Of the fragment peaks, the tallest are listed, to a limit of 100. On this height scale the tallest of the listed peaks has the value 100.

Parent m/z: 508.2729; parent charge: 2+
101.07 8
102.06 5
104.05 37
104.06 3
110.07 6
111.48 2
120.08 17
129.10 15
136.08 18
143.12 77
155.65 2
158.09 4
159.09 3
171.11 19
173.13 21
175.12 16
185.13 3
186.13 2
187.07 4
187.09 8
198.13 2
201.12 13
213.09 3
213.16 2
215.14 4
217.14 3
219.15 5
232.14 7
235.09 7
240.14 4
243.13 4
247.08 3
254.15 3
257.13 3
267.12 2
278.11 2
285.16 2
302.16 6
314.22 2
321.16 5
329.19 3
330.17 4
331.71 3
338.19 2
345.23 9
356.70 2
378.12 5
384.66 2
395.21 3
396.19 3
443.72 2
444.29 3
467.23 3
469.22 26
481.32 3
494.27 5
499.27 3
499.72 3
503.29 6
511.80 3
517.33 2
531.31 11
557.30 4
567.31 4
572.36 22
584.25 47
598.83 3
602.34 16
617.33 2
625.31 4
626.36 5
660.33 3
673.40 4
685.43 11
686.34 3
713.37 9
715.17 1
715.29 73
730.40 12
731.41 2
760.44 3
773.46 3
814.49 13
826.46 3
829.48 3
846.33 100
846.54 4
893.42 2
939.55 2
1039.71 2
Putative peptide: EGVQAWLGR
Estimated confidence: fairly high, 90%
PTMs: none | Chemical formula: C45H70N14O13 | Precursor mass error: +6.5 ppm | Backbone bonds with an ion: 7 of 8 | Protein: Radical SAM-linked protein (DEACI_0049, A0A8S0XUH5) | Position in protein: 131-139 | Organism: Acididesulfobacillus acetoxydans | Observed mass: 1014.531 Da | Order not fixed by the main ion series: E1-G2
Fragment ions: 101.07 immonium Q | 102.06 a(1) | 158.09 y(1)-NH3 | 159.09 immonium W | 175.12 y(1) | 187.07 b(2) | 232.14 y(2) | 345.23 y(3) | 396.19 b(4)-H2O | 467.23 b(5)-H2O | 499.27 p-H2O^2 | 531.31 y(4) | 602.34 y(5) | 713.37 y(6)-NH3 | 730.40 y(6) | 829.48 y(7)
Likely interfering peptide: GIMMDMYR/2 at m/z 508.72, with 171.11 b(2) | 302.16 b(3) | 338.19 y(2) | 469.22 y(3) | 584.25 y(4) | 715.29 y(5) | 846.33 y(6)

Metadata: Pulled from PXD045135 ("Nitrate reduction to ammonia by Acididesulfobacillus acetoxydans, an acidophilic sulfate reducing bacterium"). Species: Acididesulfobacillus acetoxydans. The sample: strain: DSM 29876; material: cells; medium: anoxic basal medium with glycerol and yeast extract; time: mid-exponential phase; treatment: nitrate as electron acceptor (20 mM nitrate). Digestion was done with trypsin. Instrument: Orbitrap Exploris 480, HCD.